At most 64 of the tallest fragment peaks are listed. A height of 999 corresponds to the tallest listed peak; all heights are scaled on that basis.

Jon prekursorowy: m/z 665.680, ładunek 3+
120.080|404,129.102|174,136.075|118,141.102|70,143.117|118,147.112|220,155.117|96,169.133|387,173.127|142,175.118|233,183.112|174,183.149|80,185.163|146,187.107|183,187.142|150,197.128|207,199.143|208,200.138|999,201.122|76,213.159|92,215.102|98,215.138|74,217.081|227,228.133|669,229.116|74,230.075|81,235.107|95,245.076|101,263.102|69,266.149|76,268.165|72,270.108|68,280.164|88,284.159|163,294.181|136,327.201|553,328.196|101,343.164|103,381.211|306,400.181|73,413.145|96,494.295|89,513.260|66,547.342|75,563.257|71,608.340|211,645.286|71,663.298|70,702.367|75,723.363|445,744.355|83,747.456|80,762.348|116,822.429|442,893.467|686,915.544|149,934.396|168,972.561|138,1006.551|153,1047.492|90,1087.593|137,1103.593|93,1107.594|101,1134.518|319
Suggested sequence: NLVIDFGETLAVDNISFK, firm
Explained intensity: 64% | Backbone bonds with an ion: 12 of 17 | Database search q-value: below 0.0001 | Neutral mass: 1994.018 Da | Order not shown by the fragments: N1-L2, I4-E8
Assignments: y1 (147.112), y2 (294.181), y3 (381.211), y4 (494.295), y5 (608.340), y6 (723.363), y7 (822.429), y8 (893.467), y9 (1006.551), y10 (1107.594), b2 (228.133), b3 (327.201), y1-H2O (129.102), a2 (200.138), int IS-CO (173.127), int IS-H2O (183.112), int LV-CO (185.163), int VD-CO (187.107), int TL-CO (187.142), int TL-H2O (197.128), int IS (201.122), int LV (213.159), int VD (215.102), int TL (215.138), int ID (229.116), int DN (230.075), int SF (235.107), int DF (263.102), int AVDN (400.181), imm F (120.080)

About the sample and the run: The digesting enzyme was trypsin. Which instrument and fragmentation? Orbitrap Exploris 480 and HCD.